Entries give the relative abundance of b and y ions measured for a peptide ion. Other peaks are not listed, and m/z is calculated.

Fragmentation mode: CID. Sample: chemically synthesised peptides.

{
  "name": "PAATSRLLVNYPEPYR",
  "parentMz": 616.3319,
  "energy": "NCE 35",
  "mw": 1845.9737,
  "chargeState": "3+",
  "Mz": [175.119,218.121,240.134,282.642,292.661,331.169,338.182,341.182,349.203,405.745,412.701,428.214,435.235,455.279,469.722,512.301,519.256,564.278,575.798,593.833,642.359,661.330,697.399,706.880,753.907,804.431,810.483,824.394,839.949,875.468,909.552,938.437,1023.595,1037.505,1150.589,1186.658,1263.673],
  "I": [1,1,3,1,1,16,1,2,4,10,7,1,17,16,2,49,2,6,1,49,4,100,3,5,10,24,9,12,99,39,11,14,9,4,1,9,1],
  "assignment": ["y1","y3++","b3","y4++","b6++","y5++","y2","b4","b7++","b8++","y6++","b5","y3","b9++","y7++","b10++","y8++","y4","y9++","b11++","b12++","y5","b7","b13++","y12++","y13++","b8","y6","y14++","y15++","b9","y7","b10","y8","y9","b11","y10"]
}

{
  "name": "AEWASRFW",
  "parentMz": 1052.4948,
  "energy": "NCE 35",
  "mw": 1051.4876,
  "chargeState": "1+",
  "Mz": [352.166,387.166,458.203,508.267,545.235,595.299,666.336,701.337,848.405,852.415,981.458],
  "I": [2,3,6,2,2,3,8,28,17,100,1],
  "assignment": ["y2","b3","b4","y3","b5","y4","y5","b6","b7","y6","y7"]
}

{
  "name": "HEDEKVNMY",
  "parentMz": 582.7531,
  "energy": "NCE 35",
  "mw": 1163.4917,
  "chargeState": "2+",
  "Mz": [182.081,256.093,267.109,313.122,320.140,369.674,382.136,392.189,426.696,427.165,492.216,511.178,514.224,526.233,639.273,654.328,738.342,783.371,852.385,898.398,983.425,1027.440],
  "I": [13,1,60,31,2,5,35,3,22,22,84,35,1,6,32,13,33,40,44,100,5,56],
  "assignment": ["y1","b4++","b2","y2","b5++","b6++","b3","y6++","b7++","y3","b8++","b4","y8++","y4","b5","y5","b6","y6","b7","y7","b8","y8"]
}

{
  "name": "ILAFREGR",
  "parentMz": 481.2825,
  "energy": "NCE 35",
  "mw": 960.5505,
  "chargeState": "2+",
  "Mz": [175.119,227.175,232.140,259.146,298.213,301.195,332.680,361.183,368.198,394.227,424.741,445.281,517.284,601.382,664.353,730.425,735.390,787.446,848.474],
  "I": [16,9,35,2,5,2,2,6,18,4,24,2,2,5,6,100,14,12,3],
  "assignment": ["y1","b2","y2","y4++","b3","b5++","y5++","y3","y6++","b7++","y7++","b4","y4","b5","y5","b6","y6","b7","y7"]
}

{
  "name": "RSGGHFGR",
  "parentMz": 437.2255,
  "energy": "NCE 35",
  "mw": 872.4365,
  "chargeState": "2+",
  "Mz": [175.119,232.140,244.140,248.125,287.148,301.162,315.659,321.659,350.170,358.183,359.175,379.209,495.242,516.268,573.289,630.311,642.311,699.332,717.343],
  "I": [34,7,5,9,7,13,6,12,47,7,42,13,48,11,9,28,17,56,100],
  "assignment": ["y1","y2","b2","b5++","y5++","b3","y6++","b6++","b7++","b4","y7++","y3","b5","y4","y5","y6","b6","b7","y7"]
}

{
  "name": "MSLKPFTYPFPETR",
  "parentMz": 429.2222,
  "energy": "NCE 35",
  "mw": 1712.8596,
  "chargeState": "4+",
  "Mz": [175.119,203.108,219.080,251.635,276.167,279.159,325.169,332.164,352.694,373.695,403.217,405.209,455.227,460.259,461.575,484.749,499.270,502.262,505.751,528.280,533.276,579.285,606.810,627.811,649.330,655.336,704.380,746.383,748.401,805.428,968.491,1065.544],
  "I": [1,1,1,36,1,1,1,1,1,3,1,62,1,1,1,59,4,84,1,3,100,1,25,1,1,1,1,1,1,1,2,1],
  "assignment": ["y1","y3++","b2","y4++","y2","b5++","y5++","b3","b6++","y6++","b7++","y3","y7++","b4","y11+++","b8++","y12+++","y4","y8++","y13+++","b9++","y9++","b10++","y10++","y5","b11++","b6","y6","y12++","b7","b8","b9"]
}

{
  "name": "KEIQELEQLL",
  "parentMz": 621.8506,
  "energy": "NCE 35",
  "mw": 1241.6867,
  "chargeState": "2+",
  "Mz": [245.186,258.145,371.211,371.229,373.245,435.732,499.287,499.761,502.287,556.303,615.371,628.330,741.414,744.414,870.457,872.472,985.556,998.515,1111.599],
  "I": [8,2,10,10,6,2,9,29,7,100,1,3,21,6,17,5,2,29,5],
  "assignment": ["y2","b2","b6++","b3","y3","b7++","b4","b8++","y4","b9++","y5","b5","b6","y6","b7","y7","y8","b8","b9"]
}

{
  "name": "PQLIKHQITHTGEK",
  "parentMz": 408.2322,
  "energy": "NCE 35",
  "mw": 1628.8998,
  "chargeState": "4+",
  "Mz": [147.113,167.092,217.616,226.119,262.477,276.155,282.505,286.145,290.694,305.163,320.199,333.177,336.669,339.203,350.849,353.882,359.224,393.211,393.547,399.568,423.253,431.242,433.251,434.225,452.258,452.287,457.241,468.937,495.272,511.623,525.770,530.319,571.283,580.382,589.817,598.849,646.359,649.372,672.331,702.902,717.441,742.404,785.415,913.474,1050.533],
  "I": [7,1,4,24,1,1,1,3,2,1,1,11,3,18,43,3,3,6,11,100,2,9,5,19,18,18,11,51,32,7,15,4,3,14,8,5,3,1,2,1,1,1,1,1,1],
  "assignment": ["y1","y3++","y4++","b2","y7+++","y2","b7+++","y5++","b5++","y8+++","b8+++","y3","y6++","b3","y9+++","b9+++","b6++","y7++","y10+++","b10+++","b7++","y11+++","b11+++","y4","b12+++","b4","y8++","y12+++","b13+++","y13+++","y9++","b9++","y5","b5","y10++","b10++","y11++","b11++","y6","y12++","b6","b13++","y7","y8","y9"]
}

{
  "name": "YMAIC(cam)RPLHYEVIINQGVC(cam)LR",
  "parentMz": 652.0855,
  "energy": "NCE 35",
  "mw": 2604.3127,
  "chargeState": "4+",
  "Mz": [224.620,274.155,288.203,295.111,302.665,366.695,398.186,423.716,448.234,479.232,480.258,503.254,511.916,534.280,536.800,547.302,549.611,571.784,571.975,586.334,587.306,604.324,604.326,625.320,656.360,709.703,717.836,732.382,732.387,767.371,773.380,795.364,800.917,823.913,846.425,857.459,880.455,892.417,937.476,959.509,984.036,1001.505,1005.501,1030.016,1079.550,1120.593,1156.112,1159.566,1171.662,1216.108,1434.666],
  "I": [3,3,4,3,3,5,2,8,70,1,6,1,4,1,2,23,6,2,2,3,10,66,66,38,1,3,3,12,12,22,5,2,4,100,9,4,84,3,28,1,1,10,1,22,1,1,1,1,1,1,1],
  "assignment": ["y3++","y4++","y2","b2","y5++","y6++","b6++","y7++","y3","b4","y8++","b8++","b12+++","y13+++","y9++","y4","b13+++","b9++","y14+++","y10++","b14+++","y5","y15+++","b15+++","y16+++","y17+++","b11++","y6","y12++","b12++","b19+++","b6","y13++","b13++","y7","y14++","b14++","b7","b15++","y8","y16++","b16++","b8","b17++","b18++","y18++","y19++","b19++","y10","b20++","b11"]
}

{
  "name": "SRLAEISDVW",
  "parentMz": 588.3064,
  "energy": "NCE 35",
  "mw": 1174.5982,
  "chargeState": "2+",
  "Mz": [205.097,244.140,304.166,335.698,357.224,379.214,419.193,428.262,436.727,486.261,506.225,544.790,557.304,619.309,670.388,748.351,757.420,819.388,872.447,932.472,971.516,1088.573],
  "I": [34,1,6,1,1,1,2,7,6,24,16,1,10,4,24,2,6,1,16,1,100,1],
  "assignment": ["y1","b2","y2","b6++","b3","b7++","y3","b4","b8++","b9++","y4","y9++","b5","y5","b6","y6","b7","y7","b8","y8","b9","y9"]
}

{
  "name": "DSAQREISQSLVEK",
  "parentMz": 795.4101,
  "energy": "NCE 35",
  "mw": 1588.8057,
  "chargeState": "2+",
  "Mz": [274.103,276.155,375.224,400.698,402.162,444.215,452.261,488.308,508.244,551.760,558.263,575.340,594.833,608.302,658.862,687.306,694.381,703.398,722.357,737.897,790.430,800.390,887.422,903.515,1015.480,1032.557,1102.512,1188.658,1215.596,1314.665,1316.717,1387.754,1443.707],
  "I": [1,5,7,1,1,1,1,3,1,5,3,7,3,2,1,8,3,2,1,100,1,11,6,3,11,4,9,6,19,27,1,1,14],
  "assignment": ["b3","y2","y3","b7++","b4","b8++","y8++","y4","b9++","b10++","b5","y5","y10++","b11++","y11++","b6","y12++","y6","b13++","y13++","y7","b7","b8","y8","b9","y9","b10","y10","b11","b12","y11","y12","b13"]
}

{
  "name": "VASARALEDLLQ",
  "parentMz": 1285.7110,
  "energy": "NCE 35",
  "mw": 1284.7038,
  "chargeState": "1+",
  "Mz": [485.283,556.320,617.314,669.404,730.398,798.447,801.435,913.474,957.536,1026.558,1028.573,1115.605,1139.642,1186.643],
  "I": [3,1,1,2,1,15,1,100,1,5,2,2,8,1],
  "assignment": ["b5","b6","y5","b7","y6","b8","y7","b9","y8","b10","y9","y10","b11","y11"]
}

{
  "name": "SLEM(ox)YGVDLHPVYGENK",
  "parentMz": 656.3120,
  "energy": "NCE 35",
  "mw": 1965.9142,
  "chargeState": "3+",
  "Mz": [201.123,224.114,261.156,330.166,355.179,390.198,403.706,447.220,472.235,477.201,528.777,581.266,586.291,610.283,635.825,640.265,664.336,679.326,697.286,709.352,745.867,760.858,789.369,796.355,806.404,819.385,853.890,883.906,910.912,911.382,940.448,943.463,1024.466,1056.547,1161.525,1171.574,1258.577,1270.643,1327.664,1357.646,1490.727,1520.709],
  "I": [5,1,4,4,1,1,3,2,10,7,35,7,73,4,20,11,18,2,2,1,71,1,1,7,30,60,2,100,1,10,1,4,2,2,1,1,1,1,1,1,1,1],
  "assignment": ["b2","y4++","y2","b3","y6++","y3","y7++","y4","y8++","b4","y9++","b10++","y10++","y5","y11++","b5","y12++","b12++","b6","y6","y13++","b13++","b14++","b7","y7","y14++","b15++","y15++","b16++","b8","y16++","y8","b9","y9","b10","y10","b11","y11","y12","b12","y13","b13"]
}

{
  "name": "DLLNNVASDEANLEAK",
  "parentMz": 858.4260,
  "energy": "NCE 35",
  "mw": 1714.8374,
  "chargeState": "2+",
  "Mz": [342.202,347.193,445.217,456.245,460.277,524.251,570.288,573.786,574.320,630.807,645.357,669.357,687.828,740.394,744.370,774.399,800.912,827.426,889.426,942.453,976.458,1047.495,1071.495,1142.532,1146.564,1256.575,1260.607,1369.659,1374.650,1487.734,1498.702,1569.739,1600.818],
  "I": [3,7,1,2,6,1,5,1,9,1,8,30,4,9,17,7,1,4,14,2,42,100,3,5,15,3,9,10,9,1,7,3,1],
  "assignment": ["b3","y3","y8++","b4","y4","y10++","b5","y11++","y5","y12++","y6","b6","y13++","b7","y14++","y7","y15++","b8","y8","b9","y9","y10","b10","b11","y11","b12","y12","b13","y13","y14","b14","b15","y15"]
}